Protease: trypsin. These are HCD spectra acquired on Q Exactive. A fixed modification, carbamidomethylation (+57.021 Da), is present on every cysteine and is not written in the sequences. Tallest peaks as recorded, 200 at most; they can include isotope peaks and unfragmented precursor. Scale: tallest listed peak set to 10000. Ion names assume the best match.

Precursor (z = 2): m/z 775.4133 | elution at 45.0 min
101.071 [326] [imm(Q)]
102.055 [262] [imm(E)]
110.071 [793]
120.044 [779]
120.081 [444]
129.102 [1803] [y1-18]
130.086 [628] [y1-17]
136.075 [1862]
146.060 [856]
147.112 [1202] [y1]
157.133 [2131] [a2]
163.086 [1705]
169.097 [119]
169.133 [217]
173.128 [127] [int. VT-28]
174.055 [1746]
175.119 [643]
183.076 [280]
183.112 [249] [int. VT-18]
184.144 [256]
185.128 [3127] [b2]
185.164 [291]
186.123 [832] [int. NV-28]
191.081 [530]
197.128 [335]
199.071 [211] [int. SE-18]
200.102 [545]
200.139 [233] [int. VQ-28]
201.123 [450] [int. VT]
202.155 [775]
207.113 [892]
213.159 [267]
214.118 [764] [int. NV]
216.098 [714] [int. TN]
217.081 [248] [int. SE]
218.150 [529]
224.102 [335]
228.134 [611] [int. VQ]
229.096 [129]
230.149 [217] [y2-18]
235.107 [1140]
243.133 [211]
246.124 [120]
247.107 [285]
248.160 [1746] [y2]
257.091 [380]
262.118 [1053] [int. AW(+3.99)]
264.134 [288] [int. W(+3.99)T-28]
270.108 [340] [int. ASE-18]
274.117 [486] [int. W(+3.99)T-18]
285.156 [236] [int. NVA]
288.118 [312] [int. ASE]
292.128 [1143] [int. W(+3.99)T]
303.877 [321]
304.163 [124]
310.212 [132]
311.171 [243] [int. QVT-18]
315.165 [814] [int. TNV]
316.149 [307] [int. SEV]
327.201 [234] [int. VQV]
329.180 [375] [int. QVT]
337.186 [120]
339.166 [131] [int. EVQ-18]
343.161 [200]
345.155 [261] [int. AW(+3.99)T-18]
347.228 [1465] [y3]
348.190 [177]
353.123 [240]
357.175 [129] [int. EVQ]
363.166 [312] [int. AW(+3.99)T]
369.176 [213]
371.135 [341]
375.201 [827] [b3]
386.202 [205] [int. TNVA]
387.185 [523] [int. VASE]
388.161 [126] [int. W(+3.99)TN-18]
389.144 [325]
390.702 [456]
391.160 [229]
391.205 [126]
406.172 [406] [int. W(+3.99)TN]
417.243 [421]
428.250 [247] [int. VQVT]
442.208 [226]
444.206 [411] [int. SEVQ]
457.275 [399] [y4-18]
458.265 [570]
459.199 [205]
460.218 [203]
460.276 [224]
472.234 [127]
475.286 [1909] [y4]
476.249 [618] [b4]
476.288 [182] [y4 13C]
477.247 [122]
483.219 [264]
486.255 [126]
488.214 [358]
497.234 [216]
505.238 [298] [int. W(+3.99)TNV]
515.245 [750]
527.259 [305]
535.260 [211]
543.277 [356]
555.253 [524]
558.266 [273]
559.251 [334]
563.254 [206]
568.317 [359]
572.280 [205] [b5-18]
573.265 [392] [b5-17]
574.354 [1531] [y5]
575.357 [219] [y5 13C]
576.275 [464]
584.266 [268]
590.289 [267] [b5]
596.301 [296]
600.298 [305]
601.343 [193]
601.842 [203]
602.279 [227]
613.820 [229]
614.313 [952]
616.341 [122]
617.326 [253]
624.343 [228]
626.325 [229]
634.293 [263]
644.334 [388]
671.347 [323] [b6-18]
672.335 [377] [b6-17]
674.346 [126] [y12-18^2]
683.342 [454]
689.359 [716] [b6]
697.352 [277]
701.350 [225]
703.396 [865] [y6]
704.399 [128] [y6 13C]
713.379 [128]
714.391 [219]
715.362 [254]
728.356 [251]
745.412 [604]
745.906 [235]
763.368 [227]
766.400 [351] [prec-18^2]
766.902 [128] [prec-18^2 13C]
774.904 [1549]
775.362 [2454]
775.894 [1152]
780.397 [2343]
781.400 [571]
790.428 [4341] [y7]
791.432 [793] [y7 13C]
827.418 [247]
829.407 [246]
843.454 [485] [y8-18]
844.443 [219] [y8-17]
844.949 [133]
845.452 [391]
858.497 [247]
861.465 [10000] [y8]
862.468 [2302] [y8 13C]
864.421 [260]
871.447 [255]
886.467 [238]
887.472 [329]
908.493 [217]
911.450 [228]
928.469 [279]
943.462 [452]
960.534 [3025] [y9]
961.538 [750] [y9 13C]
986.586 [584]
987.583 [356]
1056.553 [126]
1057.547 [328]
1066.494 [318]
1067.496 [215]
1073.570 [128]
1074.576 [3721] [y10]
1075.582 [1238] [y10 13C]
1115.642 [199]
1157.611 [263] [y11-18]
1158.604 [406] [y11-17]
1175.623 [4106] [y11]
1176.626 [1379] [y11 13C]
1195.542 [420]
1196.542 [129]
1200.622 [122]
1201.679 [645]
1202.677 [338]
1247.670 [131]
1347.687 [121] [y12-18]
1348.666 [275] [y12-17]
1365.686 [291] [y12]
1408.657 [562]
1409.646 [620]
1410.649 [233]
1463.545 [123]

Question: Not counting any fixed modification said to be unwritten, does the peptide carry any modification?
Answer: Yes. Reportable: oxidation to kynurenine on W3.

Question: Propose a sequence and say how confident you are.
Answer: LAW(+3.99)TNVASEVQVTK
Reliability: 0.90

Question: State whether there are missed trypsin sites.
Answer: None were missed.

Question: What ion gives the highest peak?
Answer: m/z 861.465 is assigned as y8, that is, the last 8 residues (ASEVQVTK), charge 1+.